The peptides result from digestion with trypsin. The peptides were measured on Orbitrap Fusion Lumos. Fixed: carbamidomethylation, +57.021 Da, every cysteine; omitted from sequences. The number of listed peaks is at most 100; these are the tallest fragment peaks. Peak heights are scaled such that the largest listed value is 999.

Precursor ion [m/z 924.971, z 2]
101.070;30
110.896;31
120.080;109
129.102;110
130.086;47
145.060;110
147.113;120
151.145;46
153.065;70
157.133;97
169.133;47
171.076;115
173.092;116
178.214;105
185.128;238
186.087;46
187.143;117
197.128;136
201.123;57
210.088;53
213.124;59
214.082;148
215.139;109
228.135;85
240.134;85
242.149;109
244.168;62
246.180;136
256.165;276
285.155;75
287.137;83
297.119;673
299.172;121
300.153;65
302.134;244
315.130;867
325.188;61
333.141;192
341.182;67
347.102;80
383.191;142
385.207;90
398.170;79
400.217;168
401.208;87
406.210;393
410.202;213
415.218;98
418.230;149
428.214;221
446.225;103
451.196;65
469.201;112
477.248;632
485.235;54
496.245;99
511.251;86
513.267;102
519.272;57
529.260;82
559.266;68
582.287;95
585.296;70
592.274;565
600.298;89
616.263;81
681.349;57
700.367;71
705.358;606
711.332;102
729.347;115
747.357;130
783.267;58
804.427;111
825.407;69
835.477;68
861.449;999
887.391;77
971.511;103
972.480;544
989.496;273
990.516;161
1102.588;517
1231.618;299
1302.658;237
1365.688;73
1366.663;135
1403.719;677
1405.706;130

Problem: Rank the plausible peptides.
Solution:
- SGSTITAEIQGVIDACVK, probability 0.99

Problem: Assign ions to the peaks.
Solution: 861.449 [y8] | 315.130 [b4-H2O] | 1403.719 [y13] | 477.248 [y4] | 705.358 [y6] | 592.274 [y5] | 972.480 [y9-NH3] | 1102.588 [y10] | 406.210 [y3] | 1231.618 [y11] | 989.496 [y9] | 302.134 [TAE internal] | 1302.658 [y12] | 428.214 [b5-H2O] | 333.141 [b4] | 418.230 [a5] | 214.082 [b3-H2O] | 246.180 [y2] | 197.128 [TI-H2O internal] | 747.357 [b8] | 299.172 [IQG internal] | 147.113 [y1] | 187.143 [TI-CO internal] | 173.092 [TA internal] | 729.347 [b8-H2O] | 804.427 [y7] | 129.102 [y1-H2O] | 145.060 [b2] | 242.149 [IQ internal] | 215.139 [TI internal] | 446.225 [b5] | 415.218 [ITAE internal] | 385.207 [GVID internal] | 600.298 [b7-H2O] | 529.260 [b6-H2O] | 347.102 [DAC internal] | 285.155 [QGV internal] | 300.153 [IDA internal] | 130.086 [y1-NH3] | 186.087 [QG internal] | 101.070 [imm(Q)]

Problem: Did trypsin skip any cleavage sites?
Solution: Count: 0.

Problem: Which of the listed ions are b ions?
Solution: b2, b4, b5 and b8.

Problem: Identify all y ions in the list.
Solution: y1, y2, y3, y4, y5, y6, y7, y8, y9, y10, y11, y12 and y13.

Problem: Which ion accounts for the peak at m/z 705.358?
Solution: The peak at m/z 705.358 is y6: the last 6 residues (IDACVK), charge 1+.